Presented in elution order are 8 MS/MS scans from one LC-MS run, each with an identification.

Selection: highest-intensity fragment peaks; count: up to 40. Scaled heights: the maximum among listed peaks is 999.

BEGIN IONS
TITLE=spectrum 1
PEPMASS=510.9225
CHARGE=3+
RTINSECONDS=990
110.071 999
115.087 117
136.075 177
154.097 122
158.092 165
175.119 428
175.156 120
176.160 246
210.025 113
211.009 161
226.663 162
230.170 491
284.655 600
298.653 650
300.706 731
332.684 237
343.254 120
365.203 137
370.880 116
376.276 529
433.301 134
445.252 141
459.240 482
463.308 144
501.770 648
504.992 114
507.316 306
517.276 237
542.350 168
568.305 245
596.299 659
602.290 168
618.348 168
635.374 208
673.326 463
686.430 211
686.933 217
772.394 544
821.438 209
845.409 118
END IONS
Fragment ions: 175.119 y1; 459.240 b2; 596.299 b3; 298.653 b3^2; 158.092 y1-17; 602.290 y6-64; 673.326 y7-64; 772.394 y8-64; 568.305 a3; 110.071 immonium H; 230.170 tag ion
Candidate: (+229.16)-DNHVVAAGSM(+15.99)ER, 0.90
Backbone bonds with an ion: 3 of 11
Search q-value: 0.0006
Organism: Mus musculus

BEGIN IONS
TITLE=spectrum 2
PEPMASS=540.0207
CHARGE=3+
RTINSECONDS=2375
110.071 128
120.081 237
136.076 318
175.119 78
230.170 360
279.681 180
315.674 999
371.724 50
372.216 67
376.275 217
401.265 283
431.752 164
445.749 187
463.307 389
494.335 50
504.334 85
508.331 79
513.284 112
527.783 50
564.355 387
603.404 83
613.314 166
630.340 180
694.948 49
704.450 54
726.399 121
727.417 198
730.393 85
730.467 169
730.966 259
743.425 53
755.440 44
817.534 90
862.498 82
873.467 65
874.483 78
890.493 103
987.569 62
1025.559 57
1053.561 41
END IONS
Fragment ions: 376.275 y1; 504.334 y2; 603.404 y3; 704.450 y4; 817.534 y5; 401.265 b3^2; 508.331 b5^2; 230.170 tag ion
Candidate: (+229.16)-VK(+229.16)DLTVQK(+229.16), 0.90
Backbone bonds with an ion: 5 of 7
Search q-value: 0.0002
Organism: Mus musculus
Probable co-eluting peptide: (+229.16)-REDIFYTSK(+229.16), charge 3, m/z 539.64; its peaks: 463.307 y2; 564.355 y3; 630.340 b3; 727.417 y4; 743.425 b4; 874.483 y5; 890.493 b5; 987.569 y6; 1053.561 b6

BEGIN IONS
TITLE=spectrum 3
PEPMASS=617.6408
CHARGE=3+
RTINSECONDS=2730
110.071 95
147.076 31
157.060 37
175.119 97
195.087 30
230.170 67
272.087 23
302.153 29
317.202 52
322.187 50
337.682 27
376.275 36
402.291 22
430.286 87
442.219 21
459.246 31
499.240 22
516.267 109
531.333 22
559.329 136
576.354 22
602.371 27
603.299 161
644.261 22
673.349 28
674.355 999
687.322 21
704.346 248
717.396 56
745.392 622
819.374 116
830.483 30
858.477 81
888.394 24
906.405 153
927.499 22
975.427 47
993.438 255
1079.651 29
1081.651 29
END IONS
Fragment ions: 175.119 y1; 322.187 y2; 459.246 y3; 516.267 y4; 603.299 y5; 302.153 y5^2; 704.346 y6; 819.374 y7; 906.405 y8; 993.438 y9; 317.202 b1; 430.286 b2; 559.329 b3; 674.355 b4; 745.392 b5; 858.477 b6; 442.219 y3-17; 499.240 y4-17; 687.322 y6-17; 888.394 y8-18; 975.427 y9-18; 927.499 b7-18; 402.291 a2; 531.333 a3; 717.396 a5; 830.483 a6; 195.087 internal-GH; 110.071 immonium H; 230.170 tag ion
Candidate: (+229.16)-SLEDALSSDTSGHFR, 0.99
Backbone bonds with an ion: 14 of 14
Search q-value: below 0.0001

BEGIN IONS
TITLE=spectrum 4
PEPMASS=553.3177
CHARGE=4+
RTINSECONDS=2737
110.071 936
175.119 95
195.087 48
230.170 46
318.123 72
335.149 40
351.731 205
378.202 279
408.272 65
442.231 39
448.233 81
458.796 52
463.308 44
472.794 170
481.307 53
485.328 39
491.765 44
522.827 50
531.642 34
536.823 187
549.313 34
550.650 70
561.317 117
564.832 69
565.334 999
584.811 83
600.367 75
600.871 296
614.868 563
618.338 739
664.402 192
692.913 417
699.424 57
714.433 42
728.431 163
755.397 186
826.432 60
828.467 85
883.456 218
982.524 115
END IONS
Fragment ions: 175.119 y1; 335.149 y2; 448.233 y3; 561.317 y4; 618.338 y5; 755.397 y6; 378.202 y6^2; 826.432 y7; 883.456 y8; 442.231 y8^2; 982.524 y9; 491.765 y9^2; 351.731 b2^2; 408.272 b3^2; 472.794 b4^2; 536.823 b5^2; 565.334 b6^2; 614.868 b7^2; 664.402 b8^2; 692.913 b9^2; 728.431 b10^2; 531.642 b11^3; 550.650 b12^3; 318.123 y2-17; 195.087 internal-HG; 110.071 immonium H; 230.170 tag ion
Candidate: (+229.16)-K(+229.16)DLEQGVVGAHGLLC(+57.02)R, 0.99
Backbone bonds with an ion: 14 of 15
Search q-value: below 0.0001
Organism: Mus musculus

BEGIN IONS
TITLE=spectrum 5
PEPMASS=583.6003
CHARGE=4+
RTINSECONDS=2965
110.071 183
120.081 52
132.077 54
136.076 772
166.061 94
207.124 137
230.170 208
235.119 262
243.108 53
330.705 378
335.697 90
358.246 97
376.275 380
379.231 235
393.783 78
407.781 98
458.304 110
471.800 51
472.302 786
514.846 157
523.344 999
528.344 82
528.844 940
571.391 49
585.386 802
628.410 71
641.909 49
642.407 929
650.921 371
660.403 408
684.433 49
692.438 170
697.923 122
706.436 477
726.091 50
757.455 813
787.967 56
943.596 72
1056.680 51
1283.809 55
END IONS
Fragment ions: 376.275 y1; 523.344 y2; 660.403 y3; 330.705 y3^2; 757.455 y4; 379.231 y4^2; 358.246 b2^2; 407.781 b3^2; 943.596 b4; 472.302 b4^2; 1056.680 b5; 528.844 b5^2; 585.386 b6^2; 1283.809 b7; 642.407 b7^2; 706.436 b8^2; 787.967 b9^2; 697.923 b8-17^2; 207.124 internal-PH-28; 235.119 internal-PH; 243.108 internal-NQ; 110.071 immonium H; 120.081 immonium F; 136.076 immonium Y; 230.170 tag ion
Candidate: (+229.16)-K(+229.16)QVEILNQYPHFK(+229.16), 0.99
Backbone bonds with an ion: 11 of 12
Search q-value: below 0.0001
Organism: Mus musculus

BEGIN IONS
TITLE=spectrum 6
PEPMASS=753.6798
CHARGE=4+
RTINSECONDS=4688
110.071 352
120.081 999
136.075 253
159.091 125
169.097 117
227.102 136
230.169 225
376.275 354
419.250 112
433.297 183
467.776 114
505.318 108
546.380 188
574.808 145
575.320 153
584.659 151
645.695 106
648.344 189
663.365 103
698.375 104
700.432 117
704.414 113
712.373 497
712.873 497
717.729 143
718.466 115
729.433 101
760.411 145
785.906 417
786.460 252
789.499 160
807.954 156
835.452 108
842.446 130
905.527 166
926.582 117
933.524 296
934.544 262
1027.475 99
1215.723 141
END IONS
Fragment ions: 700.432 y6; 419.250 y7^2; 934.544 y8; 467.776 y8^2; 1215.723 y11; 574.808 b6^2; 648.344 b7^2; 712.373 b8^2; 785.906 b9^2; 842.446 b10^2; 786.460 y14-17^2; 169.097 internal-PA; 110.071 immonium H; 120.081 immonium F; 230.169 tag ion; 712.873 b8^2 13C
Candidate: (+229.16)-K(+229.16)GSQEC(+57.02)FQFILPALPHAIDLLR, 0.90
Backbone bonds with an ion: 9 of 21
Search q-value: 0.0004
Organism: Mus musculus

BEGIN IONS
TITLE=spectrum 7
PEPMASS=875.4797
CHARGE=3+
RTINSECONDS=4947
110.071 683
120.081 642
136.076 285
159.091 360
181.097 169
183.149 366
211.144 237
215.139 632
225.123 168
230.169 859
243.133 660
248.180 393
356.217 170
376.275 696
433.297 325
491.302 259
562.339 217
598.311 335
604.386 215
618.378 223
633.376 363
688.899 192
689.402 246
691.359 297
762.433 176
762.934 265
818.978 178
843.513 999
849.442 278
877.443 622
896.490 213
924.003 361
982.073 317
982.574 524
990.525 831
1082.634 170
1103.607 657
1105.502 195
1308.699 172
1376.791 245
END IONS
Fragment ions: 376.275 y1; 433.297 y2; 562.339 y3; 633.376 y4; 843.513 y6; 691.359 b4; 877.443 b5; 990.525 b6; 1103.607 b7; 849.442 a5; 183.149 internal-IP-28; 211.144 internal-IP; 215.139 internal-TL; 120.081 immonium F; 136.076 immonium Y; 159.091 immonium W; 230.169 tag ion
Candidate: (+229.16)-QEFGWIIPTLM(+15.99)GYPLAEGK(+229.16), 0.99
Backbone bonds with an ion: 9 of 18
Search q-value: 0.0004
Organism: Mus musculus

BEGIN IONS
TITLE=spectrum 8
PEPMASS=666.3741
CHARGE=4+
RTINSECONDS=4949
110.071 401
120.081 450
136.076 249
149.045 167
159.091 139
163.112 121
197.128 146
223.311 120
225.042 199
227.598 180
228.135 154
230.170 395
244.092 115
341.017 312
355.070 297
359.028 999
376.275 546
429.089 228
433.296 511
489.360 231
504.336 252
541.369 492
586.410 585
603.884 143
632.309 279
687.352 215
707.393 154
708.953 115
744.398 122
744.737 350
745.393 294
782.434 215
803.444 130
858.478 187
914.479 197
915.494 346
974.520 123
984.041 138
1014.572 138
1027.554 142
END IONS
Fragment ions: 376.275 y1; 433.296 y2; 632.309 b4; 745.393 b5; 858.478 b6; 915.494 b7; 1014.572 b8; 230.170 tag ion
Candidate: (+229.16)-GTDELLGVMDQVTIINSTLGK(+229.16), 0.90
Backbone bonds with an ion: 7 of 20
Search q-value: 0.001
Organism: Mus musculus

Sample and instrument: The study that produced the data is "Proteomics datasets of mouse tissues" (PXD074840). The origin of the sample is Mus musculus. Recorded for this sample: strain: C57BL/6N; sex: male and female mixed in TMT set. Enzymatic digestion was performed using trypsin. Setup: Orbitrap Exploris 240, HCD.